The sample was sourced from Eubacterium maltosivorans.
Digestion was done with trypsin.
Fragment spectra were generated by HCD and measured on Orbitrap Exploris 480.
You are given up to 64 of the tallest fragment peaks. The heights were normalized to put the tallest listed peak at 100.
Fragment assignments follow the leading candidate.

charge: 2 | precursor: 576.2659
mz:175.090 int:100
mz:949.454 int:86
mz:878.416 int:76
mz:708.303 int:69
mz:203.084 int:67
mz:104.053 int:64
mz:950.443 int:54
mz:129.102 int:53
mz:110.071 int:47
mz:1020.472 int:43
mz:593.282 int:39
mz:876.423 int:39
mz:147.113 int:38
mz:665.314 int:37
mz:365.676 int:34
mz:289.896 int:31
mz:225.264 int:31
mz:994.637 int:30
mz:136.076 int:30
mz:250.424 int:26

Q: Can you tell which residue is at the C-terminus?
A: The residue is lysine (K).

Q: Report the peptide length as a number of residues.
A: It contains 11 residues.

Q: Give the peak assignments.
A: y_1 +K (147.113), y_5 (593.282), y_6 +D (708.303), y_8 +GI (878.416), y_9 +A (949.454), y_10 +A (1020.472), b_2 +MA (203.084), y_1-H2O (129.102), a_2 (175.090), imm. M (104.053)

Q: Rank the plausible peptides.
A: MAAGIDTSEEK
Reliability: 99%
Other possibilities: none

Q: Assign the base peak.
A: At m/z 175.090 the ion is a_2, which denotes the first 2 residues (MA), charge 1+, minus CO.